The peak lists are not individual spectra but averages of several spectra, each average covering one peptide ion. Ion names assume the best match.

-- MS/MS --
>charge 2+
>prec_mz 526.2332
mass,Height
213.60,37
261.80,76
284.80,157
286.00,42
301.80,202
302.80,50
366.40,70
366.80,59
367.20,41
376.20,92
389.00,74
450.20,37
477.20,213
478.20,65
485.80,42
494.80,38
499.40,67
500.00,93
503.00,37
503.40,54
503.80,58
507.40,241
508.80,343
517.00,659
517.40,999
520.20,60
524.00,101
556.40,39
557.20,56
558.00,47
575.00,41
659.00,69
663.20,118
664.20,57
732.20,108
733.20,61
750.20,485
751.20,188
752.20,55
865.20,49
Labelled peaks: 376.20 (y3), 477.20 (y4), 663.20 (y5), 750.20 (y6), 865.20 (y7), 301.80 (b2), 389.00 (b3), 575.00 (b4), 732.20 (y6-H2O), 557.20 (b4-H2O), 517.40 (parent-H2O++), 478.20 (y4 isotope), 664.20 (y5 isotope), 751.20 (y6 isotope)
Match: WDSWTNSR 99%
Calculated monoisotopic mass: 1050.4519 Da
Backbone bonds with an ion: 5 of 7
Order not shown by the fragments: N6-R8

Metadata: The sample was obtained from Danio rerio. Fragmentation by CID. Fragment masses are of low resolution, good to about 0.5 m/z.